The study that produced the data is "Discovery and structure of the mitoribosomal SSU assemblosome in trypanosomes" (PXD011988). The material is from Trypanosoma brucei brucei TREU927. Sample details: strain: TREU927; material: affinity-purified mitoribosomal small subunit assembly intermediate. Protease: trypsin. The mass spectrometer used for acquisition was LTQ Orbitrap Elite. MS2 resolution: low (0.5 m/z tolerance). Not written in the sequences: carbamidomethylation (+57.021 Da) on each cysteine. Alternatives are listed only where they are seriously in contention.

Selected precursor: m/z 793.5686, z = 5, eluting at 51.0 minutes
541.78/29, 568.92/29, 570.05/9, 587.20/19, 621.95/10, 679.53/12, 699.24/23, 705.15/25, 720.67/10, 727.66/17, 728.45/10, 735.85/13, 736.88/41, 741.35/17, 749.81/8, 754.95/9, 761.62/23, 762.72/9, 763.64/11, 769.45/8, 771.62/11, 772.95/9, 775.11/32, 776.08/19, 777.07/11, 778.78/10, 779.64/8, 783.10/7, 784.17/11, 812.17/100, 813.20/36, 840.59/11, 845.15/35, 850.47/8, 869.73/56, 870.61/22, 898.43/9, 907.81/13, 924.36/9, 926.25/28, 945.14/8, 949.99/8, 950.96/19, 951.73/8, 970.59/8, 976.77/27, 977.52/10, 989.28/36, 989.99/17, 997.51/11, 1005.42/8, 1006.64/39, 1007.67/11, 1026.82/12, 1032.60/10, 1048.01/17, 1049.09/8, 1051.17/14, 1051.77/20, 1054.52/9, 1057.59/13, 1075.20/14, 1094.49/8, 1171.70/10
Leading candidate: HN(deam)TSFPGAGEDEDDDHSSITIDPAEVELLRPSCVPR (0.40); HNTSFPGAGEDEDDDHSSITIDPAEVELLRPSCVPR with an M+1 precursor (0.30)
Measured neutral mass: 3962.807 Da
Fragment annotation, assuming the first:
m/z 812.17: y14++
m/z 869.73: y23+++ or y15++
m/z 989.28: y26+++
m/z 1006.64: b19++
m/z 1057.59: b20++
m/z 1171.70: b22++